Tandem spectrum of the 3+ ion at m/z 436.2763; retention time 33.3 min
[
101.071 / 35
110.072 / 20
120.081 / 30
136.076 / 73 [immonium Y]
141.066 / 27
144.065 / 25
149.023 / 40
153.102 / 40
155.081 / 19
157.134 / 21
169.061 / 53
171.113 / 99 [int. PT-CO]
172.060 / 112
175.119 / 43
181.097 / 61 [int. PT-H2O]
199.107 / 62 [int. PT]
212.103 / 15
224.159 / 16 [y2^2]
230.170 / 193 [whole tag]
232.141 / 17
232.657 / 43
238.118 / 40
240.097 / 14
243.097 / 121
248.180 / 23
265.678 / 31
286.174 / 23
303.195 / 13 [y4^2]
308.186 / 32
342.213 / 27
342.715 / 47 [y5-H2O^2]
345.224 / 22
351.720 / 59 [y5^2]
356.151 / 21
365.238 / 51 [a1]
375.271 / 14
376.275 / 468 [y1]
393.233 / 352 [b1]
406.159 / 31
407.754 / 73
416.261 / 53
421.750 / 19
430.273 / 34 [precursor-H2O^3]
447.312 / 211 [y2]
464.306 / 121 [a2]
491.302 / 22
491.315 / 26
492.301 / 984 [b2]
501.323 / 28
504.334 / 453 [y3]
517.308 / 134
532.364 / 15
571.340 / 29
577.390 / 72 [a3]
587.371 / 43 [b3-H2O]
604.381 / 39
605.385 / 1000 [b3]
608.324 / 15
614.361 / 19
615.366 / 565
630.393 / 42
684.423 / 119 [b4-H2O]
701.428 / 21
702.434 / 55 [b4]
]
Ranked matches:
1) (+229.16)-YVLPTGAK(+229.16) - 99%
Chemical formula: C56[13C]8H105N11[15N]2O15 | Calculated mass: 1305.8062 Da | Species: Oceanidesulfovibrio marinus

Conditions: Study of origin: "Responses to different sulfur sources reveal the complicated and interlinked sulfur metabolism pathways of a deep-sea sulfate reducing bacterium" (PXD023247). The sample was sourced from Oceanidesulfovibrio marinus. Recorded for this sample: run type: fraction series; strain: CS1; material: cells. Enzyme used for proteolysis: trypsin. Mass spectrometer Q Exactive Plus, fragmentation HCD.